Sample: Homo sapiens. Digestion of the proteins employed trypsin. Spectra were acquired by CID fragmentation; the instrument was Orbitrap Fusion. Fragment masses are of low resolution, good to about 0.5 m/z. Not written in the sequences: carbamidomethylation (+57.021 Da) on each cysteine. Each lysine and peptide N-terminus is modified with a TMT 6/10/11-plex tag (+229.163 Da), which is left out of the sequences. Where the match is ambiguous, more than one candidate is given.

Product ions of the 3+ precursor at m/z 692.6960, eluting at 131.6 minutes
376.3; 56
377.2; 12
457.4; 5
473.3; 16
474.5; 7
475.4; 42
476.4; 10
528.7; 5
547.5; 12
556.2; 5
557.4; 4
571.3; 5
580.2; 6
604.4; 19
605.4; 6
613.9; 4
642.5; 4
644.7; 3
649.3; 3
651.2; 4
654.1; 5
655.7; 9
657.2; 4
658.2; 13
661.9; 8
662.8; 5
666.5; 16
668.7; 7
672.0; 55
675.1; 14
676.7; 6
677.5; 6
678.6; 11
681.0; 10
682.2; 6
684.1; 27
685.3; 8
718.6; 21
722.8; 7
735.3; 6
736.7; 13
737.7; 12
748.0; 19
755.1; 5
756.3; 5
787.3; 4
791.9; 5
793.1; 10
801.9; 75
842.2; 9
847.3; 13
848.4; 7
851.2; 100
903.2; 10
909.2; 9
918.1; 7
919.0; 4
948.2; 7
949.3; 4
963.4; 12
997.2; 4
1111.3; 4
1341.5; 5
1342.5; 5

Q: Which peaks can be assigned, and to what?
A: 376.3: y1 +K, 475.4: y2 +V, 604.4: y3 +E, 735.3: y4 +M, 571.3: b3 +NIN, 613.9: b8++, 736.7: b10++ +DM, 851.2: b12++ +EV, 666.5: b4-H2O, 547.5: b7-H2O++, 842.2: b12-H2O++, 377.2: y1 isotope, 476.4: y2 isotope, 605.4: y3 isotope

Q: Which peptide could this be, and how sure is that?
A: NINIYTYDDMEVK (99%)

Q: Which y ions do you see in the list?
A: y1, y2, y3 and y4.

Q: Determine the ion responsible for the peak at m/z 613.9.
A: The peak at m/z 613.9 belongs to b8++, i.e. the first 8 residues (NINIYTYD), charge 2+.

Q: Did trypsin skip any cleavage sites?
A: Count: 0.